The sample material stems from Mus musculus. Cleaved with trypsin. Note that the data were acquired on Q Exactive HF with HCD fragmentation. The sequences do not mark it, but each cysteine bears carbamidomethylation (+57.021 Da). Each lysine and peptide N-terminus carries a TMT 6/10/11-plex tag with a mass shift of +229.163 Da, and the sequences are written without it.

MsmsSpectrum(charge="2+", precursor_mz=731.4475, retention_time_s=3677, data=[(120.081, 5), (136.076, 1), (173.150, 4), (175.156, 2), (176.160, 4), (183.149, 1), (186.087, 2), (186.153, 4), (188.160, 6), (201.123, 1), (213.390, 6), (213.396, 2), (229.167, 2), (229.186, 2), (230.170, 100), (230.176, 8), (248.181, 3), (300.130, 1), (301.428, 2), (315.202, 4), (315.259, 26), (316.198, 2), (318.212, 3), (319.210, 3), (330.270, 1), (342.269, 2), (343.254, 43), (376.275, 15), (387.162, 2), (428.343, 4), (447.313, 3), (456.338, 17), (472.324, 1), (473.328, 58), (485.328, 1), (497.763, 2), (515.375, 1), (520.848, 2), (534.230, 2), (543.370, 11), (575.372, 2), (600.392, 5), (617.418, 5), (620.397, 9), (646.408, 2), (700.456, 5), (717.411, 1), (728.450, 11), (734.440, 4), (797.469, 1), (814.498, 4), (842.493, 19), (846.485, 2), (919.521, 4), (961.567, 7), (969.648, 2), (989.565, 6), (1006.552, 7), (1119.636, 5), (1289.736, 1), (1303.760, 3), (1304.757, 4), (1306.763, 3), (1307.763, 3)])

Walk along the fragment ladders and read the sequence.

The precursor sits at m/z 731.4475 with charge 2+, so the neutral mass is 1460.880 Da.

Series: y; read from: C-terminus; start: water plus a proton (19.018):
y1 376.275: +357.257 = K(+229.16)
y2 473.328: +97.053 = P
y3 620.397: +147.069 = F
y4 734.440: +114.043 = N
y6 919.521: +185.081 = a gap that fits A + N, or G + Q (order open)
y7 1006.552: +87.031 = S
y8 1119.636: +113.084 = L/I
Beyond the last y ion, up to the whole peptide (MH+): 342.25 = L/I with the terminal +229.16

In the b series, reading runs from the N-terminus and begins at a proton (1.007):
b1 343.254: +342.247 = L/I with the terminal +229.16
b2 456.338: +113.084 = L/I
b3 543.370: +87.032 = S
b4 600.392: +57.022 = G
b5 728.450: +128.058 = Q
b6 842.493: +114.043 = N
b7 989.565: +147.072 = F
The last b ion falls 454.31 short of MH+ minus water, which corresponds to a gap that fits K(+229.16) + P (order open)

IISGQNFPK is the matched peptide, and its calculated mass is 1460.876 Da. These steps cannot tell L from I.

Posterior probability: 0.99
Fragment matches: 376.275 (y(1)), 473.328 (y(2)), 620.397 (y(3)), 734.440 (y(4)), 919.521 (y(6)), 1006.552 (y(7)), 1119.636 (y(8)), 343.254 (b(1)), 456.338 (b(2)), 543.370 (b(3)), 600.392 (b(4)), 728.450 (b(5)), 842.493 (b(6)), 989.565 (b(7)), 717.411 (y(4)-NH3), 315.259 (a(1)), 428.343 (a(2)), 515.375 (a(3)), 700.456 (a(5)), 814.498 (a(6)), 961.567 (a(7)), 186.087 (int GQ), 201.123 (int IS), 300.130 (int GQN), 387.162 (int SGQN), 120.081 (immonium F), 230.170 (tag ion)